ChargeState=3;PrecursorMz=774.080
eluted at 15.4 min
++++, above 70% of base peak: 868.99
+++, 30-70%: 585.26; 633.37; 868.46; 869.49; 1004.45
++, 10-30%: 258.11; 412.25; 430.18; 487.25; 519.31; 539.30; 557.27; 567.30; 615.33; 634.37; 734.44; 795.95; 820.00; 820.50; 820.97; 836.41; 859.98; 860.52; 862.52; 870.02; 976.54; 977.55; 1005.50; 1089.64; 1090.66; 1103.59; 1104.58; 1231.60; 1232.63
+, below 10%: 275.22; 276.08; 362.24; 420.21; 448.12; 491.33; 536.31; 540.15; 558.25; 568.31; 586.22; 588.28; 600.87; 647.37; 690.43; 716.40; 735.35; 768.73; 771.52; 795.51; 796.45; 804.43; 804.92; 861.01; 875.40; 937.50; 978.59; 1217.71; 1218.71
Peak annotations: y2 +KK = 275.22, y3 +S = 362.24, y5 +SS = 536.31, y6 +P = 633.37, y7 +T = 734.44, y8 +K = 862.52, y9 +N = 976.54, y10 +L = 1089.64, y11 +Q = 1217.71, y15²⁺ = 771.52, y16²⁺ +P = 820.00, y17²⁺ +P = 868.46, y18²⁺ +H = 937.50, b5 = 448.12, b6 +H = 585.26, b9 +PPG = 836.41, b11 +PA = 1004.45, b12 +V = 1103.59, b13 +Q = 1231.60, y5-NH3 = 519.31, y6-H2O = 615.33, b5-H2O = 430.18, b6-H2O = 567.30, a5 = 420.21, b3-H2O or y2-NH3 = 258.11, b6-H2O isotope = 568.31, b6 isotope = 586.22, y6 isotope = 634.37, y7 isotope = 735.35, b11 isotope = 1005.50, b12 isotope = 1104.58, b13 isotope = 1232.63
Possible sequences:
1. SSTATHPPGPAVQLNKTPSSSKK | 0.99
PTMs: none | Formula: C99H166N30O34 | Explained intensity: 52% | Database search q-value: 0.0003

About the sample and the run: Sample: Homo sapiens. Experimental condition: strain: HEK293A; material: cells; genotype: co-transfected NTD-RRP1B and CTD-PP1g split TurboID; treatment: biotin labeling; time: 4 h biotin labeling; extract: streptavidin affinity purification, on-bead digestion. The sample was digested using trypsin. Instrument = LTQ Orbitrap; fragmentation = HCD. Fragment tolerance: 0.5 m/z.